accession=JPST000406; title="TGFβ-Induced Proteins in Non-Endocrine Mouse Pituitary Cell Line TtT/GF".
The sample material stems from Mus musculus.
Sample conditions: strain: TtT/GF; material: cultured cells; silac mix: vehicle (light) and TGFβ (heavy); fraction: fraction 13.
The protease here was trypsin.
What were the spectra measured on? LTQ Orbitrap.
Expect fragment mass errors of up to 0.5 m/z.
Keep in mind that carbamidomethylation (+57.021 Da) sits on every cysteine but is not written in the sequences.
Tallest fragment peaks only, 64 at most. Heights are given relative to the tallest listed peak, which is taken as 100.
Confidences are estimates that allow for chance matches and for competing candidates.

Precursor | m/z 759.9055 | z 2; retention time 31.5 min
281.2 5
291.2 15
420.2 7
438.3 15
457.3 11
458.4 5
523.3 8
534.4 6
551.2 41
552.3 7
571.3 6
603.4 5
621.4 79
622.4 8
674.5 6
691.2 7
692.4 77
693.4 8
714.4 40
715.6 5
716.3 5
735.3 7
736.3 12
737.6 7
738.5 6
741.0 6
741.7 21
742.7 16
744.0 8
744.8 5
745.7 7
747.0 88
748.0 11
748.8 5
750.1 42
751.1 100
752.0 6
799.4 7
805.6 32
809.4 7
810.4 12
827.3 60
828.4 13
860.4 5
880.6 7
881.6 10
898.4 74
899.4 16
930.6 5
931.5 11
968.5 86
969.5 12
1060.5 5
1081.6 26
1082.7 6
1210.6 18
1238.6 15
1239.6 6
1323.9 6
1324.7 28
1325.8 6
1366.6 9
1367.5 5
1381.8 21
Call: HGNEIYIAPSGVQK(+6)
How sure: very strong, 99%
Calculated mass: 1517.7934 Da
Mass error: +2.0 ppm
Share of listed intensity explained: 71%
Cleavages seen: 10 of 13
From protein: Methylthioribulose-1-phosphate dehydratase (Apip, Q9WVQ5)
Species: Mus musculus
Neutral mass: 1517.796 Da
Fragment matches: 291.2 (b3-H2O), 438.3 (b4), 523.3 (a5), 551.2 (b5), 552.3 (b5 isotope), 603.4 (y6-H2O), 621.4 (y6), 622.4 (y6 isotope), 674.5 (y7-H2O), 692.4 (y7), 693.4 (y7 isotope), 714.4 (b6), 715.6 (b6 isotope), 751.1 (prec-H2O++), 799.4 (a7), 805.6 (y8), 809.4 (b7-H2O), 810.4 (b7-NH3), 827.3 (b7), 828.4 (b7 isotope), 898.4 (b8), 899.4 (b8 isotope), 968.5 (y9), 969.5 (y9 isotope), 1081.6 (y10), 1210.6 (y11), 1238.6 (b12), 1239.6 (b12 isotope), 1324.7 (y12), 1325.8 (y12 isotope), 1366.6 (b13), 1367.5 (b13 isotope), 1381.8 (y13)